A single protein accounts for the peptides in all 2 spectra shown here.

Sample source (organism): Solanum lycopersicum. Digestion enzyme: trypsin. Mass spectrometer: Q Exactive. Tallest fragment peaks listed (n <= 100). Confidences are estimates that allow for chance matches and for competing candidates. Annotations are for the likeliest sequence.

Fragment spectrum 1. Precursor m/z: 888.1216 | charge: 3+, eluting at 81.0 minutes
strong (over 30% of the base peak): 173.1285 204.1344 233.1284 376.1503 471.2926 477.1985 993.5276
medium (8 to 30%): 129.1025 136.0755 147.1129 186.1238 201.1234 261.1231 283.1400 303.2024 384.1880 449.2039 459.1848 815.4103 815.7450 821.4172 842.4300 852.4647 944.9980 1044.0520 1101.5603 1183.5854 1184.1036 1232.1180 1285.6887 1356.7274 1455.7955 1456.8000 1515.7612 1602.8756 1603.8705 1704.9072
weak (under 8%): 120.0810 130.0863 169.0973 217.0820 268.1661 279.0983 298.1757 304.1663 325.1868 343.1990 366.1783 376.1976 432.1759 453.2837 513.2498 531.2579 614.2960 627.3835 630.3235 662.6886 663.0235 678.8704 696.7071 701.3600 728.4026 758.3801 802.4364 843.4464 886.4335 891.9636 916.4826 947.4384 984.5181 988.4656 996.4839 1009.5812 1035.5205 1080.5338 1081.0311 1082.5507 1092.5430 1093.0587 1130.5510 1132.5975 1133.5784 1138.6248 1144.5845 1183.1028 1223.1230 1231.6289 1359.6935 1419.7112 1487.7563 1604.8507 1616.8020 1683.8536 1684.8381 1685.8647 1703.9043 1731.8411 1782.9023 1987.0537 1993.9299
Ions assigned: [(120.0810, "imm F"), (129.1025, "y1-H2O"), (130.0863, "y1-NH3"), (136.0755, "imm Y"), (147.1129, "y1"), (169.0973, "internal PA"), (173.1285, "a2"), (186.1238, "y2-H2O"), (201.1234, "b2"), (204.1344, "y2"), (217.0820, "internal DT"), (233.1284, "internal PY-CO"), (261.1231, "internal PY"), (268.1661, "internal VPA"), (279.0983, "internal YD"), (283.1400, "internal PGQ"), (298.1757, "b3"), (303.2024, "y3"), (325.1868, "internal GVPA"), (376.1503, "internal PYD"), (384.1880, "internal TPGQ"), (471.2926, "y5"), (477.1985, "internal PYDT"), (531.2579, "internal PGQTF"), (627.3835, "y7"), (630.3235, "internal PGQTFV"), (678.8704, "y13 2+"), (728.4026, "y14 2+"), (821.4172, "y23 3+"), (843.4464, "y16-H2O 2+"), (852.4647, "y16 2+"), (916.4826, "y17 2+"), (944.9980, "y18 2+"), (984.5181, "y19-H2O 2+"), (993.5276, "y19 2+"), (1009.5812, "y10"), (1044.0520, "y20 2+"), (1093.0587, "y21-NH3 2+"), (1101.5603, "y21 2+"), (1138.6248, "y11"), (1183.1028, "y22 2+"), (1223.1230, "y23-NH3 2+"), (1231.6289, "y23 2+"), (1285.6887, "y12"), (1356.7274, "y13"), (1455.7955, "y14"), (1456.8000, "y14 isotope"), (1602.8756, "y15"), (1603.8705, "y15 isotope"), (1703.9043, "y16"), (1704.9072, "y16 isotope")]
Top candidate: SLPYDTPGQTFVAFERPEGVPAVGK (prob. 99%)

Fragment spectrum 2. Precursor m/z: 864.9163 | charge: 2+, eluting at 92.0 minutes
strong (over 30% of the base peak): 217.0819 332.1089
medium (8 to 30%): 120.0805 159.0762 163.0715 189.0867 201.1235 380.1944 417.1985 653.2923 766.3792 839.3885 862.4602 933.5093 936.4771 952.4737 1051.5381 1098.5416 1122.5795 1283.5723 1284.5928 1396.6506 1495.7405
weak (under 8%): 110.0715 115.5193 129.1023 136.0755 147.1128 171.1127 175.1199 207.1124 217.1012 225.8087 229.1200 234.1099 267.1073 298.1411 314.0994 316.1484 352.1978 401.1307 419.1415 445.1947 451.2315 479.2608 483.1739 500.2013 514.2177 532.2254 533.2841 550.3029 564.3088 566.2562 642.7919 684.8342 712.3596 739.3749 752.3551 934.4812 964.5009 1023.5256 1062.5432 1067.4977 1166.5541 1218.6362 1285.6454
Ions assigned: [(110.0715, "imm H"), (159.0762, "internal AS"), (163.0715, "y2"), (171.1127, "internal VA"), (189.0867, "a2"), (201.1235, "internal IS"), (217.0819, "b2"), (229.1200, "internal DI"), (234.1099, "y3"), (267.1073, "internal HE"), (298.1411, "internal DIS-H2O"), (314.0994, "b3-H2O"), (316.1484, "internal DIS"), (332.1089, "b3"), (380.1944, "internal IHE"), (417.1985, "a4"), (445.1947, "b4"), (451.2315, "internal AIHE"), (479.2608, "internal HEIV"), (514.2177, "b5-H2O"), (532.2254, "b5"), (712.3596, "y7"), (1098.5416, "y11"), (1283.5723, "b12"), (1396.6506, "b13"), (1495.7405, "b14")]
Top candidate: SEDISVSDAIHEIVASG (prob. 99%)

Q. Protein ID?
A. Protein kinase domain-containing protein (A0A3Q7EUR6).

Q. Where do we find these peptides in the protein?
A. SLPYDTPGQTFVAFERPEGVPAVGK (1132-1156), SEDISVSDAIHEIVASG (1295-1311).

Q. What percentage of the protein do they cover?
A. 3% of the sequence (42 out of 1311 residues).